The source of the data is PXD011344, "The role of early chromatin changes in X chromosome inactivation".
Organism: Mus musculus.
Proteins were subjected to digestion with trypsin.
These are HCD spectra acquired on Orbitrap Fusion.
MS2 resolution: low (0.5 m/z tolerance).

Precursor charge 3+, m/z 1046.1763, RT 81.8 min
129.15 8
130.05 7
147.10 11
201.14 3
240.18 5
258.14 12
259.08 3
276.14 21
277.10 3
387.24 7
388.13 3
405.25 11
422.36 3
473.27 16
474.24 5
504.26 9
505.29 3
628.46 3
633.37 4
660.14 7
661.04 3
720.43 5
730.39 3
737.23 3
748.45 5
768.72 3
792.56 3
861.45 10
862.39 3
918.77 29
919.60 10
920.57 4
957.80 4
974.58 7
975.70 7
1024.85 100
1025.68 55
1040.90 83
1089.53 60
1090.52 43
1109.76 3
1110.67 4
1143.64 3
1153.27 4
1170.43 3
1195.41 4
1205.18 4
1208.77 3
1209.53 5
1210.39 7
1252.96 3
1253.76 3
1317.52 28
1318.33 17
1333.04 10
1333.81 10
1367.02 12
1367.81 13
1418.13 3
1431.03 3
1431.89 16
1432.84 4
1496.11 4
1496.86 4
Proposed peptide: RGSGDTSSLIDPDTSLSELRESLSEVEEK
Probability: 0.99
Modified residues: none; Monoisotopic mass: 3135.5055 Da; Error: +0.5 ppm; Matched intensity: 57%; Cleavages seen: 12 of 28; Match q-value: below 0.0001; Protein: Leucine-rich repeat flightless-interacting protein 2 (Lrrfip2, Q91WK0); Position in protein: 109-137; Species: Mus musculus
Peak labels:
129.15 8 a1 or y1-H2O
130.05 7 ?
147.10 11 y1
201.14 3 ?
240.18 5 ?
258.14 12 y2-H2O
259.08 3 ?
276.14 21 y2
277.10 3 ?
387.24 7 y3-H2O
388.13 3 ?
405.25 11 y3
422.36 3 ?
473.27 16 b5
474.24 5 b5 M+1
504.26 9 y4
505.29 3 y4 M+1
628.46 3 ?
633.37 4 y5
660.14 7 ?
661.04 3 ?
720.43 5 y6
730.39 3 b8-H2O
737.23 3 ?
748.45 5 b8
768.72 3 ?
792.56 3 ?
861.45 10 b9
862.39 3 b9 M+1
918.77 29 y16^2+
919.60 10 ?
920.57 4 ?
957.80 4 ?
974.58 7 b10
975.70 7 ?
1024.85 100 y18^2+
1025.68 55 ?
1040.90 83 ?
1089.53 60 b11
1090.52 43 b11 M+1
1109.76 3 ?
1110.67 4 ?
1143.64 3 b22-H2O^2+
1153.27 4 ?
1170.43 3 ?
1195.41 4 y21^2+
1205.18 4 ?
1208.77 3 ?
1209.53 5 ?
1210.39 7 ?
1252.96 3 ?
1253.76 3 ?
1317.52 28 b25^2+
1318.33 17 ?
1333.04 10 y24^2+
1333.81 10 ?
1367.02 12 b26^2+
1367.81 13 ?
1418.13 3 ?
1431.03 3 ?
1431.89 16 ?
1432.84 4 ?
1496.11 4 ?
1496.86 4 ?